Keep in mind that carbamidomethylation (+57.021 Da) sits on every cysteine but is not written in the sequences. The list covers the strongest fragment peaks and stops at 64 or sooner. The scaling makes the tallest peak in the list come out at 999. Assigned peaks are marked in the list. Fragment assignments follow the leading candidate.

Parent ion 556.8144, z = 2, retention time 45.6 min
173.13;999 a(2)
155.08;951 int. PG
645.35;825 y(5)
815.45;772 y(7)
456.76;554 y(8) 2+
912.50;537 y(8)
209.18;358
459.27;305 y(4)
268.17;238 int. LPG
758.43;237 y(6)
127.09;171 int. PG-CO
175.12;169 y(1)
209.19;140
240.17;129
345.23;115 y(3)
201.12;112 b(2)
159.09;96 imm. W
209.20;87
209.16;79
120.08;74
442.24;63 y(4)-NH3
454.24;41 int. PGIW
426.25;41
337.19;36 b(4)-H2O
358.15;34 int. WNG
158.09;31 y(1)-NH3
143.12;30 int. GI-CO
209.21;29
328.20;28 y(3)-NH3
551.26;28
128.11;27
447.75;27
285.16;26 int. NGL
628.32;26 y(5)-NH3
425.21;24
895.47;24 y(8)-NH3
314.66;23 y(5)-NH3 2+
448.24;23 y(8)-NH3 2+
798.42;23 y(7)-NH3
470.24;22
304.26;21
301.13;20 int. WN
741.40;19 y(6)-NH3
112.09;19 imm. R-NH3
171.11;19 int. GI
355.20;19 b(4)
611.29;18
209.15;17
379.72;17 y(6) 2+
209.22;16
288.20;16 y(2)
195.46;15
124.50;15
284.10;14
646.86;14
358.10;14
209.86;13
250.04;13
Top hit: SLPGIWNGLR
Reliability: 99%
Other candidates: nothing close
Intensity explained: 84% | Bond coverage: 8 of 9 | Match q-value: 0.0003 | Neutral mass: 1111.614 Da | Residues the ladder does not order: S1-L2

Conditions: Sample species: Macrostomum lignano. Sample conditions: strain: DV1. Cleavage enzyme: trypsin. Instrument: Q Exactive, HCD.